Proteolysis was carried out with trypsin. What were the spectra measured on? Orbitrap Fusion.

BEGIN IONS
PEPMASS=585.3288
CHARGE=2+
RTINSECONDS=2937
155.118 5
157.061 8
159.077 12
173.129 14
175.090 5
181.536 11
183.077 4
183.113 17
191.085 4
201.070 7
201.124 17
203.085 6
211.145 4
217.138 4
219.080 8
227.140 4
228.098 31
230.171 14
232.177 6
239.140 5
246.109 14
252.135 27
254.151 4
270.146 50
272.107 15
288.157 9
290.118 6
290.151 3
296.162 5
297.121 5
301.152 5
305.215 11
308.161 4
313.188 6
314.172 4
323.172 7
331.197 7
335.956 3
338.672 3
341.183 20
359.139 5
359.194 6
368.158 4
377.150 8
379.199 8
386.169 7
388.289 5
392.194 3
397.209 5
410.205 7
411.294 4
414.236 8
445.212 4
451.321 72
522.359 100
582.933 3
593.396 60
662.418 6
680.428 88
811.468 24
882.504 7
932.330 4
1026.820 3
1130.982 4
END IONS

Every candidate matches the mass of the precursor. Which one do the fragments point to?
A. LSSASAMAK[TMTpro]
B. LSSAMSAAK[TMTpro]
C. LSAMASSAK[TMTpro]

B, namely LSSAMSAAK[TMTpro]. Looking at matched b and y ions, we get 7 for A, 9 for B and 3 for C.

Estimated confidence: 0.99
Annotated peaks: 522.359 -> y2, 680.428 -> y4, 451.321 -> y1, 593.396 -> y3, 270.146 -> b3-H2O, 228.098 -> int SSA-H2O, 811.468 -> y5, 341.183 -> b4-H2O, 201.124 -> b2, 183.113 -> b2-H2O, 272.107 -> int SAM-H2O, 246.109 -> int SSA, 173.129 -> a2, 159.077 -> int SA, 305.215 -> whole tag, 288.157 -> b3, 377.150 -> int SSAM, 219.080 -> int MS, 331.197 -> a4, 201.070 -> int MS-H2O, 882.504 -> y6, 290.118 -> int SAM, 203.085 -> int AM, 359.194 -> b4, 662.418 -> y4-H2O, 175.090 -> int AM-CO, 191.085 -> int MS-CO